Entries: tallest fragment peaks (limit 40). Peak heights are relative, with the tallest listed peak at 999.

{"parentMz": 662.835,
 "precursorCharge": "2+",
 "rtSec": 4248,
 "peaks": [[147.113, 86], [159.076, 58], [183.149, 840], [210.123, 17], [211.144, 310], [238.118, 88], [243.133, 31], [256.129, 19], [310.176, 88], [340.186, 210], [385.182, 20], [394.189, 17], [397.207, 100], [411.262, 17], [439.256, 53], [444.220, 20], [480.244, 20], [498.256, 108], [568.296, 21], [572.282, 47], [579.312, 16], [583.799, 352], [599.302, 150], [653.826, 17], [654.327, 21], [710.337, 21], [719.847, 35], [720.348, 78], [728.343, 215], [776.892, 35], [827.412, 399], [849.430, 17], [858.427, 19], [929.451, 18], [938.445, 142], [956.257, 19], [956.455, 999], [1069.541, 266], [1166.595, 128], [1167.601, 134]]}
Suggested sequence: GTPIEVETTSYK, 99%
Modified residues: none | Elemental formula: C58H93N13O22 | Theoretical neutral mass: 1323.6558 Da | Intensity explained: 93% | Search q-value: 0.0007 | Neutral mass: 1323.655 Da | Cleavage: one end was not made by the enzyme | Order not shown by the fragments: G1-T2
Fragment matches:
mz,ion
147.113,y(1)
159.076,b(2)
183.149,PI-CO internal
211.144,PI internal
238.118,b(3)-H2O
243.133,IE internal
256.129,b(3)
310.176,y(2)
340.186,PIE internal
397.207,y(3)
439.256,PIEV internal
480.244,b(5)-H2O
498.256,b(5)
568.296,PIEVE internal
579.312,b(6)-H2O
583.799,y(10)++
599.302,y(5)
653.826,precursor-H2O++
654.327,precursor-NH3++
710.337,y(6)-H2O
728.343,y(6)
827.412,b(8)
938.445,y(8)-H2O
956.455,y(8)
1069.541,y(9)
1166.595,y(10)
1167.601,y(10) 13C

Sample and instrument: The sample: organism: Bdellovibrio bacteriovorus; material: cells; extract: whole cell extract; method: Q Exactive, HCD, 120 min gradient. Protease: trypsin. MS/MS fragmentation: HCD.